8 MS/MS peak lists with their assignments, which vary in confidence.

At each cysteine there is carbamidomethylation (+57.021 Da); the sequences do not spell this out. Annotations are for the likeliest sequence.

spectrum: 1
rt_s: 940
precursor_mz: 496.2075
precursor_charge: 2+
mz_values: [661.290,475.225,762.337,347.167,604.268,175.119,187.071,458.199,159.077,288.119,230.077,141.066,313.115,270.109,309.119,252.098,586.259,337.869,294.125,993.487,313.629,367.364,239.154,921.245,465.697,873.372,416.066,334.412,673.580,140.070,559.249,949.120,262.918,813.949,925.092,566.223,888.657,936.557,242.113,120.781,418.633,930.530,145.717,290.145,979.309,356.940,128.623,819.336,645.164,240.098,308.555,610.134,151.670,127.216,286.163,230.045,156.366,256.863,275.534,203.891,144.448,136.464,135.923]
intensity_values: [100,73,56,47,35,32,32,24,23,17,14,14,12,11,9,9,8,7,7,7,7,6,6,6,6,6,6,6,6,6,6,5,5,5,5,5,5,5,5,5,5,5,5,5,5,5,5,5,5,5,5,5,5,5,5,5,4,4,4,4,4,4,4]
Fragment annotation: 661.290 (y6), 475.225 (y4), 762.337 (y7), 347.167 (y3), 604.268 (y5), 175.119 (y1), 187.071 (GE internal), 458.199 (y4-17), 159.077 (TG internal), 288.119 (ETG internal), 230.077 (b2), 141.066 (TG-18 internal), 313.115 (b3-18), 270.109 (ETG-18 internal), 586.259 (y5-18), 294.125 (y5-17^2), 873.372 (y8-18), 290.145 (y2)
Candidate: [+43.0058]-GETGEQGDR
Reliability: 99%
Other contenders: none close
Theoretical neutral mass: 990.4003 Da; Bonds covered: 7 of 8; Stretches of unproven order: G1-E2

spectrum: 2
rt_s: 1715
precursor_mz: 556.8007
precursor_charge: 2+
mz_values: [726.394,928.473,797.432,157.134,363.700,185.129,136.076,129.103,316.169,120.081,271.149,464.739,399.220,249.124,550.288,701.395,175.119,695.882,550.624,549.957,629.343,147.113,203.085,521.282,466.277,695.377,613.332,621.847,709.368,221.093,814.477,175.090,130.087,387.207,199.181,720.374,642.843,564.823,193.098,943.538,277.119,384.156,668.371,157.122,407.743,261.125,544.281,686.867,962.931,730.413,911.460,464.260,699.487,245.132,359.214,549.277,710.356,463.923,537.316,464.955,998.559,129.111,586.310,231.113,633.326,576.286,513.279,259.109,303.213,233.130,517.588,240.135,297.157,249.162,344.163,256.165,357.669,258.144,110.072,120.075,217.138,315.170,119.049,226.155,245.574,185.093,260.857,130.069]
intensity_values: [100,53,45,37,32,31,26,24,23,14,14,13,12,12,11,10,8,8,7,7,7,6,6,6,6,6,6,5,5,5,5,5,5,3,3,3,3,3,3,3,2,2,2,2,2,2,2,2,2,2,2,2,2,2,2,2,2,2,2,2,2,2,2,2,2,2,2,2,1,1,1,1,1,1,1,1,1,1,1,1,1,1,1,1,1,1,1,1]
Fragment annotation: 726.394 (y5), 928.473 (y7), 797.432 (y6), 157.134 (a2), 363.700 (y5^2), 185.129 (b2), 136.076 (immonium Y), 316.169 (b3), 464.739 (y7^2), 399.220 (y6^2), 175.119 (y1), 629.343 (y4), 203.085 (MA internal), 521.282 (y8^2), 466.277 (y3), 709.368 (y5-17), 175.090 (MA-28 internal), 387.207 (b4), 261.125 (PY internal), 245.132 (LM internal), 359.214 (a4), 303.213 (y2), 233.130 (PY-28 internal), 217.138 (LM-28 internal), 315.170 (y4^2)
Candidate: ALMAPYYKR
Reliability: 99%
Other contenders: none close
Theoretical neutral mass: 1111.5848 Da; Bonds covered: 8 of 8; Stretches of unproven order: none

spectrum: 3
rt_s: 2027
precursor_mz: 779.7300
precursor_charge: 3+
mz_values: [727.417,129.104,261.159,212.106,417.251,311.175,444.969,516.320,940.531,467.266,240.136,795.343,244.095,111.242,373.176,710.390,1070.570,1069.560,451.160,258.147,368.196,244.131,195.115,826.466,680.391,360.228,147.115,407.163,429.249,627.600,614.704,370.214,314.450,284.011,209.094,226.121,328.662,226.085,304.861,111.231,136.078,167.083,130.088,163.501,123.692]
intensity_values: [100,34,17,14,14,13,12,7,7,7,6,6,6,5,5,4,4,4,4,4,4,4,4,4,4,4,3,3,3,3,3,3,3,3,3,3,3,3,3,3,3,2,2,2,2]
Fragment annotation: 727.417 (y7), 129.104 (y1-18), 261.159 (y2), 212.106 (PN internal), 417.251 (y4), 311.175 (NVP internal), 516.320 (y5), 940.531 (y9), 467.266 (PNVGV internal), 240.136 (GSL-18 internal), 244.095 (EN internal), 710.390 (y7-17), 258.147 (GSL internal), 368.196 (PNVG internal), 244.131 (y2-17), 360.228 (y3), 147.115 (y1), 370.214 (NVGV internal), 226.085 (EN-18 internal), 136.078 (immonium Y), 130.088 (y1-17)
Candidate: YLSFHFKSGSLENVPNVGVNK as its M+1 isotope
Reliability: 80%
Other contenders: YLSFHFKSGSLEN[+0.9840]VPNVGVNK (10%)
Deamidation and a 13C precursor both add about 1 Da.

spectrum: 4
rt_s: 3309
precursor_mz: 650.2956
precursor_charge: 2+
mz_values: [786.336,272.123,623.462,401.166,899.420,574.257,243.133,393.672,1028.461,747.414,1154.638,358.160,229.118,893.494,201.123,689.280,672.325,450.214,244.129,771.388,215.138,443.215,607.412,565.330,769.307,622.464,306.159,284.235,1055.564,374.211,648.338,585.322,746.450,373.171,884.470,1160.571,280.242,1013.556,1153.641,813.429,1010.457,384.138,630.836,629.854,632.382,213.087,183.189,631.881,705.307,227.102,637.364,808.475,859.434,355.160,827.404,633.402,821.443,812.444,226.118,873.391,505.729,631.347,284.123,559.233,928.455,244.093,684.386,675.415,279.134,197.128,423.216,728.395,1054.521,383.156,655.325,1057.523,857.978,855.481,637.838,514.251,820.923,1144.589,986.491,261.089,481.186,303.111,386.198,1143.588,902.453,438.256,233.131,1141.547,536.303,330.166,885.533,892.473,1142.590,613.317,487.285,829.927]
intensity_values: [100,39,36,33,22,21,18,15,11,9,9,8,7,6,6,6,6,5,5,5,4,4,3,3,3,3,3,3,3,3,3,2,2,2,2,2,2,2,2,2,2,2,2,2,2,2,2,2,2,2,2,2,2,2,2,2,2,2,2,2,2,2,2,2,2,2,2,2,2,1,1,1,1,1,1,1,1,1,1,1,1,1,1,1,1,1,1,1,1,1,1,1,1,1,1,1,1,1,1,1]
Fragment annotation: 786.336 (y6), 272.123 (b2), 401.166 (b3), 899.420 (y7), 574.257 (y4), 243.133 (LE internal), 393.672 (y6^2), 1028.461 (y8), 689.280 (y5), 450.214 (y7^2), 244.129 (a2), 215.138 (LE-28 internal), 443.215 (y3), 769.307 (y6-17), 306.159 (y2), 373.171 (a3), 1010.457 (y8-18), 213.087 (PD internal), 505.729 (y8-18^2), 383.156 (b3-18), 514.251 (b4), 481.186 (PDMH internal), 1141.547 (y9)
Candidate: [+43.0058]-DLELPDMHMR
Reliability: 99%
Other contenders: none close
Theoretical neutral mass: 1298.5747 Da; Bonds covered: 8 of 9; Stretches of unproven order: M9-R10

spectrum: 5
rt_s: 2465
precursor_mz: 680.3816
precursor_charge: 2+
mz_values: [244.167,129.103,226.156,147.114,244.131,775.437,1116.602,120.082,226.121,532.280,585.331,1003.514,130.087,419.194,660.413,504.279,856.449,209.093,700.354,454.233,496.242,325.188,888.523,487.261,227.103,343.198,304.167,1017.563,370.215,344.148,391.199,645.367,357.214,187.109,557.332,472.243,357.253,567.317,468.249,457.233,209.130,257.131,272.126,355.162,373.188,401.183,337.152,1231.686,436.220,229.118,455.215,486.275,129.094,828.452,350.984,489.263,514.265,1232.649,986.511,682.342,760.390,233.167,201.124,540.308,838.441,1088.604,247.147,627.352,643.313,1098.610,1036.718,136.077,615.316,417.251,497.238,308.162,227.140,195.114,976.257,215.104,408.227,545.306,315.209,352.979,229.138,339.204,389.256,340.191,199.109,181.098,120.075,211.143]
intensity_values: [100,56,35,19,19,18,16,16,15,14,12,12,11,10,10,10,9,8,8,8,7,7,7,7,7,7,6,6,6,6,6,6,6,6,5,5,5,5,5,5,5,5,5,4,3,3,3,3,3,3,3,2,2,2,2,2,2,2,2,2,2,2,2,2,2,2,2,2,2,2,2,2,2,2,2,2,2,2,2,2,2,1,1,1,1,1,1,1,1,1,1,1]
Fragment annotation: 244.167 (y2), 129.103 (y1-18), 226.156 (y2-18), 147.114 (y1), 244.131 (b2), 775.437 (y7), 1116.602 (b10), 120.082 (immonium F), 226.121 (b2-18), 585.331 (b5), 1003.514 (b9), 130.087 (y1-17), 419.194 (N[+0.9840]GVF internal), 660.413 (y6), 856.449 (b8), 700.354 (b6), 454.233 (b4-18), 325.188 (b3-18), 888.523 (y8), 227.103 (b2-17), 343.198 (b3), 304.167 (GVF internal), 1017.563 (y9), 344.148 (DVE internal), 187.109 (DV-28 internal), 557.332 (a5), 472.243 (b4), 357.253 (y3), 567.317 (b5-18), 457.233 (DVEI internal), 272.126 (N[+0.9840]GV internal), 229.118 (VE internal), 455.215 (b4-17), 828.452 (a8), 682.342 (b6-18), 201.124 (VE-28 internal), 838.441 (b8-18), 1088.604 (a10), 247.147 (VF internal), 1098.610 (y10-18), 417.251 (GVFI internal), 227.140 (y2-17), 215.104 (DV internal), 315.209 (a3), 211.143 (IP internal)
Candidate: KDVEIN[+0.9840]GVFIPK
Reliability: 99%
Other contenders: none close
Theoretical neutral mass: 1358.7446 Da; Bonds covered: 9 of 11; Stretches of unproven order: K1-D2, G7-V8

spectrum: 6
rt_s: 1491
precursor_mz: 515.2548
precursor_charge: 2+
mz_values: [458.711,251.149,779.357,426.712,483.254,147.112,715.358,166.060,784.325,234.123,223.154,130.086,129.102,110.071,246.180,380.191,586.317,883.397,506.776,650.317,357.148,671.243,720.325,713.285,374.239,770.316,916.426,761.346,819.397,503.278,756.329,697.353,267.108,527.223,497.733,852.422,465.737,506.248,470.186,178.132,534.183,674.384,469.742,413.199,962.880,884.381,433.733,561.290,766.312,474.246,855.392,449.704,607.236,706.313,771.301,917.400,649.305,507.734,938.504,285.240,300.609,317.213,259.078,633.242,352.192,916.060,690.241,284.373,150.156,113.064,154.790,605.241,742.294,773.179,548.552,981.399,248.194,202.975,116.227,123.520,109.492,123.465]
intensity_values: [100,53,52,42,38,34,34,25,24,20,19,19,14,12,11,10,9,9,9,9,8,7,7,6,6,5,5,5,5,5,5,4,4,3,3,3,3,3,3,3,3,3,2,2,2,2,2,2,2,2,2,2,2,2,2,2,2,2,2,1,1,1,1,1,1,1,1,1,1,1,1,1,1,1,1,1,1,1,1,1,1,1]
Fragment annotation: 458.711 (y8^2), 251.149 (b2), 779.357 (y7), 426.712 (y8-64^2), 483.254 (prec-64^2), 147.112 (y1), 715.358 (y7-64), 784.325 (b7), 223.154 (a2), 130.086 (y1-17), 129.102 (y1-18), 110.071 (immonium H), 246.180 (y2), 380.191 (b3), 586.317 (y6-64), 883.397 (b8), 650.317 (y6), 357.148 (b6^2), 720.325 (b7-64), 713.285 (b6), 374.239 (y4), 761.346 (y7-18), 819.397 (b8-64), 503.278 (y5), 756.329 (a7), 267.108 (HE internal), 527.223 (b4), 852.422 (y8-64), 506.248 (prec-18^2), 766.312 (b7-18), 449.704 (y8-18^2), 317.213 (y3)
Candidate: LHEM[+15.9949]EGAVK
Reliability: 99%
Other contenders: none close
Theoretical neutral mass: 1028.4961 Da; Bonds covered: 8 of 8; Stretches of unproven order: none

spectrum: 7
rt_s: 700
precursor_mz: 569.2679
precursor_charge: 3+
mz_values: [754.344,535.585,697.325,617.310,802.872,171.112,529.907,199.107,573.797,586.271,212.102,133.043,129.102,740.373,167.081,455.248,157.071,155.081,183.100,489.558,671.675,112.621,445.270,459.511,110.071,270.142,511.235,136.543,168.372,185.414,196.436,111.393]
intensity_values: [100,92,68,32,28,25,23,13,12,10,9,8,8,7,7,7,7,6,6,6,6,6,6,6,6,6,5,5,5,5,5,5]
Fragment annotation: 754.344 (y12^2), 535.585 (y13^3), 697.325 (y11^2), 617.310 (y10^2), 802.872 (y13^2), 171.112 (a2), 199.107 (b2), 573.797 (y9^2), 586.271 (y5), 212.102 (PN internal), 133.043 (immonium C(cam)), 155.081 (PG internal)
Candidate: TPNCSQYRLPGCPR
Reliability: 90%
Other contenders: none close
Theoretical neutral mass: 1704.7824 Da; Bonds covered: 6 of 13; Stretches of unproven order: Q6-L9, P10-R14

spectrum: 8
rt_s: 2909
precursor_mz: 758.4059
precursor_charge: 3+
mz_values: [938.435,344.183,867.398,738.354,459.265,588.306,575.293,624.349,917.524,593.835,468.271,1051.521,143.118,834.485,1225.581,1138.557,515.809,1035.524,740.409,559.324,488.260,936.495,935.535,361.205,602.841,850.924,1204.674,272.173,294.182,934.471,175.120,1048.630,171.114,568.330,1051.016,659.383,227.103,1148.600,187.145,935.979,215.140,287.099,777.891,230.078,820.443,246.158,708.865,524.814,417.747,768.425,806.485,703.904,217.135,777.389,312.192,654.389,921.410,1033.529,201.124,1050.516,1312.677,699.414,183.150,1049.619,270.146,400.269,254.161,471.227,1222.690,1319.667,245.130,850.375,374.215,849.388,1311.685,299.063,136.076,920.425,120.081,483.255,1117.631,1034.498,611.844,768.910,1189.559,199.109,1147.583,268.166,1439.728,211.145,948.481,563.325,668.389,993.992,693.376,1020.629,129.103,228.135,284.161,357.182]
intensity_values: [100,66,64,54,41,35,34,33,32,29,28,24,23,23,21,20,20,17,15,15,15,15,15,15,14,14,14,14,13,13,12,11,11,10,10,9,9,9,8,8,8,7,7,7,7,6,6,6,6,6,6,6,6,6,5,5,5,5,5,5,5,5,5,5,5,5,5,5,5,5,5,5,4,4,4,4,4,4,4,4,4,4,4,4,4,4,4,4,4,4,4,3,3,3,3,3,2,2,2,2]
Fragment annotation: 938.435 (y8), 867.398 (y7), 738.354 (y6), 459.265 (b9-18^2), 575.293 (y5), 624.349 (b6), 917.524 (b9-18), 468.271 (b9^2), 1051.521 (y9), 834.485 (b8), 1225.581 (y11), 1138.557 (y10), 515.809 (b10-18^2), 559.324 (b11-18^2), 488.260 (y4), 935.535 (b9), 361.205 (b7^2), 602.841 (b12-18^2), 1204.674 (b12-18), 294.182 (PIT-18 internal), 175.120 (y1), 1048.630 (b10), 171.114 (PT-28 internal), 568.330 (b11^2), 659.383 (b13-18^2), 187.145 (IT-28 internal), 215.140 (IT internal), 246.158 (y2), 524.814 (b10^2), 417.747 (b8^2), 768.425 (b15^2), 703.904 (b14^2), 312.192 (PIT internal), 921.410 (y8-17), 201.124 (IS internal), 183.150 (PI-28 internal), 270.146 (TAP internal), 254.161 (b2), 471.227 (y4-17), 1222.690 (b12), 850.375 (y7-17), 374.215 (y3), 849.388 (y7-18), 136.076 (immonium Y), 920.425 (y8-18), 1117.631 (b11-18), 1034.498 (y9-17), 611.844 (b12^2), 199.109 (PT internal), 1439.728 (y13), 211.145 (PI internal), 668.389 (b13^2), 1020.629 (a10)
Candidate: PRPTTAPITISSLAEYSNQAR
Reliability: 99%
Other contenders: none close
Theoretical neutral mass: 2272.1812 Da; Bonds covered: 16 of 20; Stretches of unproven order: P1-R2, P3-A6

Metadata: Organism of origin: Homo sapiens. Digestion protease: trypsin. Dissociation method: HCD.